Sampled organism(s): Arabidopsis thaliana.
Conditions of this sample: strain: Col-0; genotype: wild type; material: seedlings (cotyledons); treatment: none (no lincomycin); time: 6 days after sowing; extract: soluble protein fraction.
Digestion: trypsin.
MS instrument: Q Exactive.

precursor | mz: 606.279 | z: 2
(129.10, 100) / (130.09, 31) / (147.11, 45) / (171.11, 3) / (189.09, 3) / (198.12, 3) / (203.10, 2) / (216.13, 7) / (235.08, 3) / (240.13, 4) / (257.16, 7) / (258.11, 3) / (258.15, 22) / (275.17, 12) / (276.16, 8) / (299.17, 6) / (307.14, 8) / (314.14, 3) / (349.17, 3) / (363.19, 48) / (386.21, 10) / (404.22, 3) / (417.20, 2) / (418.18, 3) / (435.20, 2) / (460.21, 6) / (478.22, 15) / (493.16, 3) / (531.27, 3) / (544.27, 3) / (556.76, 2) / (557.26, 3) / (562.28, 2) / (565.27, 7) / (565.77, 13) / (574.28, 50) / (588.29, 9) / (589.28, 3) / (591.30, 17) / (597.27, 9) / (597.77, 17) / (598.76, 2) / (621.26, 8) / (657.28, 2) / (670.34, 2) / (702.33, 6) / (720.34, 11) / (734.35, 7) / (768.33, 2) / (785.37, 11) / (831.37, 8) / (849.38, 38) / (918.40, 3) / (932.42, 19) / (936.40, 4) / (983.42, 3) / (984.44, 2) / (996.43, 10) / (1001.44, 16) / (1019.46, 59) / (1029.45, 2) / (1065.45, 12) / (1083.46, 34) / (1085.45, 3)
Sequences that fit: {"KSM(ox)EELDSEK": "99%"}
Modifications: oxidation on M3 | Theoretical neutral mass: 1210.5387 Da | Matched intensity: 81% | Cleavages seen: 8 of 9 | Precursor neutral mass: 1210.543 Da | Order not shown by the fragments: M3-E4
Peaks accounted for: 129.10 is y1-H2O, 1019.46 is y9-CH4SO, 574.28 is y5-NH3, 363.19 is y3, 147.11 is y1, 849.38 is b7, 1083.46 is y9, 130.09 is y1-NH3, 258.15 is y2-H2O, 932.42 is y8-CH4SO, 597.77 is prec-NH3^2, 591.30 is y5, 478.22 is y4, 1065.45 is b9, 785.37 is b7-CH4SO, 720.34 is y6, 996.43 is y8, 597.27 is prec-H2O^2, 276.16 is y2, 831.37 is b7-H2O, 621.26 is b5, 216.13 is b2, 734.35 is b6, 702.33 is y6-H2O, 460.21 is y4-H2O, 299.17 is b3-CH4SO, 936.40 is b8, 918.40 is b8-H2O, 235.08 is int SM(ox), 198.12 is b2-H2O, 557.26 is b5-CH4SO, 493.16 is int SM(ox)EE, 670.34 is b6-CH4SO